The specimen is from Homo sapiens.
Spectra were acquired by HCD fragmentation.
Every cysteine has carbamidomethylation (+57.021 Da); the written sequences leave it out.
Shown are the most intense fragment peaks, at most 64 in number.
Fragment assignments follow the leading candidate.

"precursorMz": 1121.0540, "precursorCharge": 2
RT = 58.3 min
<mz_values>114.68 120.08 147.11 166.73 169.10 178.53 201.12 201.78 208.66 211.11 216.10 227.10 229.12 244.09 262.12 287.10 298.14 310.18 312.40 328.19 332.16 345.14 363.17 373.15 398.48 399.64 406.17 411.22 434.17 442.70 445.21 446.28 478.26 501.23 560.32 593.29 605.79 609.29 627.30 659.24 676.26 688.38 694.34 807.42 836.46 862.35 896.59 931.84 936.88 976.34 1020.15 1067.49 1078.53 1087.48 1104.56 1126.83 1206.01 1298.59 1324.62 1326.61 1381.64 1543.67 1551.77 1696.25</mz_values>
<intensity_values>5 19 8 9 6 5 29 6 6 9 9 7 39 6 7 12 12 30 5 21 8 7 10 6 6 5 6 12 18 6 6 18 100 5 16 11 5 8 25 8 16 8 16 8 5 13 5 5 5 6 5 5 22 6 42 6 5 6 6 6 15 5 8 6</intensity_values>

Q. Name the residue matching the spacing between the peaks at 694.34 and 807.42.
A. The distance between the peaks is 113.08, which fits the residue mass of leucine or isoleucine (L/I), 113.08.

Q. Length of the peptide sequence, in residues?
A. It contains 21 residues.

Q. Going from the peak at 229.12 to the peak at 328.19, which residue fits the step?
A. The difference is 99.07, which corresponds to valine (V), residue mass 99.07.

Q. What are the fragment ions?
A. [(120.08, "Imm-F"), (147.11, "y1"), (169.10, "internal PA"), (201.12, "a2"), (211.11, "b2-18"), (216.10, "internal NT"), (227.10, "internal PE"), (229.12, "b2"), (262.12, "internal FN"), (298.14, "internal PEA"), (310.18, "y2"), (328.19, "b3"), (332.16, "internal PAY"), (363.17, "internal FNT"), (411.22, "internal PEAI"), (478.26, "y4"), (593.29, "y5"), (627.30, "internal PEAITD"), (694.34, "y6"), (807.42, "y7"), (1104.56, "y10"), (1381.64, "y13"), (1551.77, "y15")]

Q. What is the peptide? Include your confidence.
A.
- EVVFNTGLGGYPEAITDPAYK | 0.99